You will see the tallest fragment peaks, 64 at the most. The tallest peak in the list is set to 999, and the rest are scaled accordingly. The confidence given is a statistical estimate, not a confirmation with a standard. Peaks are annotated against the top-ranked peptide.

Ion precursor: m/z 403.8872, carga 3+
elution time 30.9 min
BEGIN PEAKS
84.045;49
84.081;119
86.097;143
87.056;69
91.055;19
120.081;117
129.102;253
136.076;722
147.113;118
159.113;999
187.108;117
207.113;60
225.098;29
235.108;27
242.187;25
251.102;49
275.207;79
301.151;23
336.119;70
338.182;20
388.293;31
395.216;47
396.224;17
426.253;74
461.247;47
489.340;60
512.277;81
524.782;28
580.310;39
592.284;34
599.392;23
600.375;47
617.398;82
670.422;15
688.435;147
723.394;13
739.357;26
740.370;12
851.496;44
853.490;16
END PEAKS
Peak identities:
84.045,Imm-Q-17
84.081,Imm-K-17
86.097,Imm-L/I
129.102,y1-18
136.076,Imm-Y
147.113,y1
159.113,a2
187.108,b2
207.113,internal YA-28
235.108,internal YA
242.187,internal LK
275.207,y2
301.151,internal AQT
336.119,internal GDY
388.293,y3
426.253,y7^2
489.340,y4
512.277,y9^2
599.392,y5-18
600.375,y5-17
617.398,y5
670.422,y6-18
688.435,y6
851.496,y7
Suggested sequence: SVGDYAQTLKK
Chance of being right: 0.99
Modified residues: none | Molecular formula: C53H88N14O18 | Calculated monoisotopic mass: 1208.6401 Da | Mass error: -0.3 ppm | Matched intensity: 85% | Source protein: Transmembrane protein 209 (Tmem209, Q8BRG8) | Taxon: Mus musculus | Residues the ladder does not order: S1-V2, G3-D4

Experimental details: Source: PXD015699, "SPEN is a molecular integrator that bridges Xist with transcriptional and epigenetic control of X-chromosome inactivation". Organism of origin: Mus musculus. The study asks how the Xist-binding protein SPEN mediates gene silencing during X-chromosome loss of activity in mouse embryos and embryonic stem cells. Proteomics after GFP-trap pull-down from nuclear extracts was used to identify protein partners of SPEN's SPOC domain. Sample details: material: nuclear extract; extract: GFP-trap immunoprecipitate. The proteins underwent trypsin digestion. MS instrument: Q Exactive HF-X | fragmentation: HCD.